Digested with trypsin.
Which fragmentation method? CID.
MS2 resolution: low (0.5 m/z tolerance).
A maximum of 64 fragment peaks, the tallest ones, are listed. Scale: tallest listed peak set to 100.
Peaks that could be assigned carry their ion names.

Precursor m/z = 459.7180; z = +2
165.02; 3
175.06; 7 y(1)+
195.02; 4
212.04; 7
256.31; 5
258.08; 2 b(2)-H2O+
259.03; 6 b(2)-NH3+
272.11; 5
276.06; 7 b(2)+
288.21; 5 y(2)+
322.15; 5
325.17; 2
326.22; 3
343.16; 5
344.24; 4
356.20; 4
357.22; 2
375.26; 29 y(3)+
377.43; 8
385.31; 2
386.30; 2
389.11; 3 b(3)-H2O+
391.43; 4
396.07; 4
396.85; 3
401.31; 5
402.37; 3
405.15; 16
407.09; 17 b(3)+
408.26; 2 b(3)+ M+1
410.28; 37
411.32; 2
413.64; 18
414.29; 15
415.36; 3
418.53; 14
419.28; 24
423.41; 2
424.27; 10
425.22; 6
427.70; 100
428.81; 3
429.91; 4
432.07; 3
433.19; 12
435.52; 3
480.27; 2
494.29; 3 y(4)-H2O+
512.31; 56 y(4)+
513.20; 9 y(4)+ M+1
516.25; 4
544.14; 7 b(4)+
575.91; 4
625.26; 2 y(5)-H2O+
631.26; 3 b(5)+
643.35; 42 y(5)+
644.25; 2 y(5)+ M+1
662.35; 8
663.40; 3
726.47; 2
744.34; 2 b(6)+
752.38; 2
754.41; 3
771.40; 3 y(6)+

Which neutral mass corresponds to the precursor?
First m/z − 1.00728, then × 2: 917.421 Da.

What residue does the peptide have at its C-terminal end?
R = arginine.

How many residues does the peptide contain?
Number of residues: 7.

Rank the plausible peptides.
M(+15.99)QMHSLR [99%]